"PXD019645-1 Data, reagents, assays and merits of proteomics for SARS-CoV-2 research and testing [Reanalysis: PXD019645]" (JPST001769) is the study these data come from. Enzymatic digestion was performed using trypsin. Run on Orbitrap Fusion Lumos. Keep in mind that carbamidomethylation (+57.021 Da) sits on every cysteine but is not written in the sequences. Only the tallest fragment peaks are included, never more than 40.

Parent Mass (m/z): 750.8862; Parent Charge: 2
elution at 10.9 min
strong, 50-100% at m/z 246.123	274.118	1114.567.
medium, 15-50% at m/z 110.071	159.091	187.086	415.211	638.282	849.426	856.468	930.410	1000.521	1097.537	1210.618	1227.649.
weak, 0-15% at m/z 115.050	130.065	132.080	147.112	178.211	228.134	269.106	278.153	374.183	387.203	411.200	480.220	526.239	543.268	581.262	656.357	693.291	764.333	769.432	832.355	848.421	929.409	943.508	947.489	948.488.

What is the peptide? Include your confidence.
SWLNGSSLLQHMK
Posterior probability: 0.99

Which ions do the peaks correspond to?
[(274.118, "b2"), (246.123, "a2"), (1114.567, "y10"), (1000.521, "y9"), (159.091, "imm W"), (415.211, "y3"), (1227.649, "y11"), (110.071, "imm H"), (1097.537, "y10-NH3"), (856.468, "y7"), (1210.618, "y11-NH3"), (656.357, "y5"), (543.268, "y4"), (526.239, "y4-NH3"), (943.508, "y8"), (269.106, "internal-HM"), (769.432, "y6"), (228.134, "internal-LN"), (278.153, "y2"), (387.203, "b3"), (147.112, "y1")]

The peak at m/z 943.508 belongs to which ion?
m/z 943.508: y8, the last 8 residues (SSLLQHMK), charge 1+.